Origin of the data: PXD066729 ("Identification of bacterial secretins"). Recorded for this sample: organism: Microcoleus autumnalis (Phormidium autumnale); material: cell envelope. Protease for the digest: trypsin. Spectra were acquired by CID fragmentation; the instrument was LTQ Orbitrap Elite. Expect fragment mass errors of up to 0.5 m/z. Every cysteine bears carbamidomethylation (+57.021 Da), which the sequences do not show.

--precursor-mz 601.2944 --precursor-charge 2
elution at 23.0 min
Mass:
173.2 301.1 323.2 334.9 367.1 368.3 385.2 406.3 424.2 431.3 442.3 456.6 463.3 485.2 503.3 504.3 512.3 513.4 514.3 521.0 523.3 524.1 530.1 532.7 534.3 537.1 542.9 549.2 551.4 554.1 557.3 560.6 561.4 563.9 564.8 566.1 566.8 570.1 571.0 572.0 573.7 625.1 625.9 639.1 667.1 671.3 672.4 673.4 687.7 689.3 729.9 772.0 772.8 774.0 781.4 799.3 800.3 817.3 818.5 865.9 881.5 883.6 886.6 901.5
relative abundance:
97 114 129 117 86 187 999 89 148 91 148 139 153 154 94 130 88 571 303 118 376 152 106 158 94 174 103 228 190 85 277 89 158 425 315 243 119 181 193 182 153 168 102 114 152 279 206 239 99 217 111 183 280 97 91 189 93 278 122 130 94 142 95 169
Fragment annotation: 301.1 b4+, 385.2 y3+, 513.4 y5+, 563.9 y12-H2O++, 671.3 y7+ or b8-H2O+, 689.3 b8+, 799.3 b10-H2O+, 800.3 b10-H2O+ M+1, 817.3 b10+, 818.5 b10+ M+1, 901.5 y9+
Leading candidate: GGDAETASGAPLR (99%)
Modifications: none; Elemental formula: C48H80N16O20; Bond coverage: 3 of 12; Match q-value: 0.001; From protein: Cytochrome c (MXAN_1569, Q1DC02); Order not shown by the fragments: G1-A4, E5-S8, G9-A10, P11-R13